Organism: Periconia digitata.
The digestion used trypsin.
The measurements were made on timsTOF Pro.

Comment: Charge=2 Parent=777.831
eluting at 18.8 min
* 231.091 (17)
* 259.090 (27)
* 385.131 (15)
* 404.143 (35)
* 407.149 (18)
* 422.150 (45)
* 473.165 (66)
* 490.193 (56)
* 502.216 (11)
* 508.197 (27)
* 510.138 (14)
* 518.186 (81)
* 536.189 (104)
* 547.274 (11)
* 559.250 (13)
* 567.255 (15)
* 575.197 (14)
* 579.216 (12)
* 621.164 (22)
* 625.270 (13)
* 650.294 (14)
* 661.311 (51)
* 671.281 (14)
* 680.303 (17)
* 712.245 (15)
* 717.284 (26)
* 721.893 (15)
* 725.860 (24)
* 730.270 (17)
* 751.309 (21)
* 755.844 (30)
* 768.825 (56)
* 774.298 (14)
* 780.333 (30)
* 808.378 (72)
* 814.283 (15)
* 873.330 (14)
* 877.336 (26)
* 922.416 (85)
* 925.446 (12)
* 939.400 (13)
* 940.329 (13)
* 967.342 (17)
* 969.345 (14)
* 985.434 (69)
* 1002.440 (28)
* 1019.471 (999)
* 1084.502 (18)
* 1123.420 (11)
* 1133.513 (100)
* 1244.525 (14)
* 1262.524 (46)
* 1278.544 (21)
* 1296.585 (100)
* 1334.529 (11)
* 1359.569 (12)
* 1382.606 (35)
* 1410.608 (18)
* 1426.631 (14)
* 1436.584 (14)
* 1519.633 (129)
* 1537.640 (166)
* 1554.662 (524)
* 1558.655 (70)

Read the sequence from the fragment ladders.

A neutral mass of 1553.647 Da follows from the precursor at m/z 777.831 with charge 2+.

Reading the y ions from the C-terminus, with water plus a proton (19.018) as the start:
y(n) 547.274: +528.256 = an open gap
y(n) 661.311: +114.037 = N
y(n) 808.378: +147.067 = F
y(n) 922.416: +114.038 = N
y(n) 1019.471: +97.055 = P
y(n) 1133.513: +114.042 = N
y(n) 1296.585: +163.072 = Y
Last y -> MH+ (whole peptide): 258.07 = maybe E + E

b ladder (N-terminus first), start = proton (1.007):
b2 259.090: +258.083 = maybe E + E
b3 422.150: +163.060 = Y
b4 536.189: +114.039 = N
b(n) 1123.420: +587.231 = an open gap
Mass difference, last b ion to MH+ minus H2O: 413.22 = an open gap

Between the cleavages of b 1123.420 and y 547.274, by the precursor mass: 115.03 = D

That gives [258.083]YNPNFND[413.22]; these steps do not settle the rest.

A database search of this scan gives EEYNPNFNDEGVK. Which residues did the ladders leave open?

258.083 Da is EE, whose residues add up to 258.085.
413.22 Da is EGVK, whose residues add up to 413.227.
Calculated mass 1553.663 Da; observed 1553.647 Da.

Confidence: 0.99
Peak assignments: a2 (231.091) | b2 (259.090) | b3-18 (404.143) | b3 (422.150) | a4 (508.197) | b4-18 (518.186) | b4 (536.189) | y5 (547.274) | y10^2 (567.255) | y6 (661.311) | b6-17 (730.270) | precursor-18^2 (768.825) | y7 (808.378) | b7-17 (877.336) | y8 (922.416) | y9-17 (1002.440) | y9 (1019.471) | b9 (1123.420) | y10 (1133.513) | y11-18 (1278.544) | y11 (1296.585) | precursor (1554.662)